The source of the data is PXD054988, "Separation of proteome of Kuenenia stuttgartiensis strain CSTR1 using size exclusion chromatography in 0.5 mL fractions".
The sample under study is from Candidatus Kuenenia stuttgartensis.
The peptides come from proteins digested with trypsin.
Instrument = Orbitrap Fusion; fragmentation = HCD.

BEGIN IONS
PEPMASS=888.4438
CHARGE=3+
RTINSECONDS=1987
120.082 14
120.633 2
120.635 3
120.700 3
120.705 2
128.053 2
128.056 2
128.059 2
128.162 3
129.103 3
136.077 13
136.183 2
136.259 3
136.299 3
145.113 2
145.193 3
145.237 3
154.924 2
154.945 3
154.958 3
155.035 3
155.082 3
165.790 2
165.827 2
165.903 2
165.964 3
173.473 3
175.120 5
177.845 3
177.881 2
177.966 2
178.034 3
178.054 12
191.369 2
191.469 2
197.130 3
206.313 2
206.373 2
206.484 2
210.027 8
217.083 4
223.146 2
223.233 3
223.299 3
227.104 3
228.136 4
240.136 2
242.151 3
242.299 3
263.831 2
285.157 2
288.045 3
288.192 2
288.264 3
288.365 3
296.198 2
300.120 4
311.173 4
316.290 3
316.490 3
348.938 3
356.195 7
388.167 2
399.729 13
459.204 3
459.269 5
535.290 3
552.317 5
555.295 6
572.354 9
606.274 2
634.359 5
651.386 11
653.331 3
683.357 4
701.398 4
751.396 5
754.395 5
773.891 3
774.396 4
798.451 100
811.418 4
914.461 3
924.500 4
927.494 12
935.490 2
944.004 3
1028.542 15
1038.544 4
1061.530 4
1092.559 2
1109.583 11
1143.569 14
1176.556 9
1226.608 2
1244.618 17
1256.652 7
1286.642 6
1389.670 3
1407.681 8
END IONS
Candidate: AGINPVVC[Carbamidomethyl]INAFYTDTEPEINAVR [firm, 99%]
PTMs: carbamidomethylation on C8
Elemental formula: C117H183N31O38S
Precursor mass error: +1.3 ppm
Intensity explained: 62%
Cleavages seen: 18 of 23
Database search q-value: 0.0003
Source protein: Formate--tetrahydrofolate ligase (ftsH, Q1PUK7)
Residues: 400-423
Taxon: Kuenenia stuttgartiensis
Order taken from the database: A1-I3, P5-V6, N21-V23
Peak identities: y7 = 798.45, y11 = 1244.62, y9 = 1028.54, y10 = 1143.57, F immonium = 120.08, y7++ = 399.73, Y immonium = 136.08, y8 = 927.49, b7 = 651.39, b11 = 1109.58, y5 = 572.35, y12 = 1407.68, b4 = 356.20, b12 = 1256.65, y4 = 459.27, b6 = 552.32, y1 = 175.12, b7-NH3 = 634.36, b8 = 811.42, b9 = 924.50, NPV internal = 311.17, y6 = 701.40, TD internal = 217.08, IN internal = 228.14, b10 = 1038.54, PVVC[Carbamidomethyl]IN internal = 683.36, b3 = 242.15, EP internal = 227.10, C[Carbamidomethyl]INA internal = 459.20, b6-NH3 = 535.29, y12-H2O = 1389.67, PV internal = 197.13, b11-NH3 = 1092.56, C[Carbamidomethyl]IN internal = 388.17, y11-H2O = 1226.61, PVV internal = 296.20, GIN internal = 285.16